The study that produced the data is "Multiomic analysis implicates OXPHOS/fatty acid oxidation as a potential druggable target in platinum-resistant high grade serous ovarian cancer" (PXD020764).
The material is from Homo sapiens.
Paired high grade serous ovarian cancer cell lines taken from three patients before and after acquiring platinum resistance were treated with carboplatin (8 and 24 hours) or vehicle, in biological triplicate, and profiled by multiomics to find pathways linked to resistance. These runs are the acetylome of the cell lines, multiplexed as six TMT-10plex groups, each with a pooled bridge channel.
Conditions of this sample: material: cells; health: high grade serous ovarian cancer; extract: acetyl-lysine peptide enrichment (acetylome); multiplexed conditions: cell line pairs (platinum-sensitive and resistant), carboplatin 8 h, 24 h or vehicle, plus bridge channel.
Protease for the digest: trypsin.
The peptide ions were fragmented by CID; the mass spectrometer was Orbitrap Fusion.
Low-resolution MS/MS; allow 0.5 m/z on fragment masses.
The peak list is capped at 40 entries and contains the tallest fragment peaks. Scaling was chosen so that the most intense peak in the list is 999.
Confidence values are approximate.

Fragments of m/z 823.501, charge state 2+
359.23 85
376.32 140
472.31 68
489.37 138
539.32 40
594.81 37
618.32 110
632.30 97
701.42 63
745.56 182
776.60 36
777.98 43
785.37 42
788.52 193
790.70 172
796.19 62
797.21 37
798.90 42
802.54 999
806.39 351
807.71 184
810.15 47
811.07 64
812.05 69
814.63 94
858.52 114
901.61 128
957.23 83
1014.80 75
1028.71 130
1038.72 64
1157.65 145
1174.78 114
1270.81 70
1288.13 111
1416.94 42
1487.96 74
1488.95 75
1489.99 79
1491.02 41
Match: (tmt)-EIC(cam)LLK(ac)ELK(tmt)
How sure: firm, 99%
Other candidates: nothing close
Modified residues: a TMT 6/10/11-plex tag on the N-terminus, carbamidomethylation on C3, acetylation on K6 and a TMT 6/10/11-plex tag on K9 | Intensity explained: 37% | Bonds covered: 8 of 8 | Source protein: Cyclin-dependent kinase 5 (CDK5, Q00535) | Species: Homo sapiens | Measured neutral mass: 1644.987 Da
Peak identities:
y1 376.32
y2 489.37
y3 618.32
y4 788.52
y5 901.61
y6 1014.80
y7 1174.78
b1 359.23
b3 632.30
b4 745.56
b5 858.52
b6 1028.71
b7 1157.65
p-18^2 814.63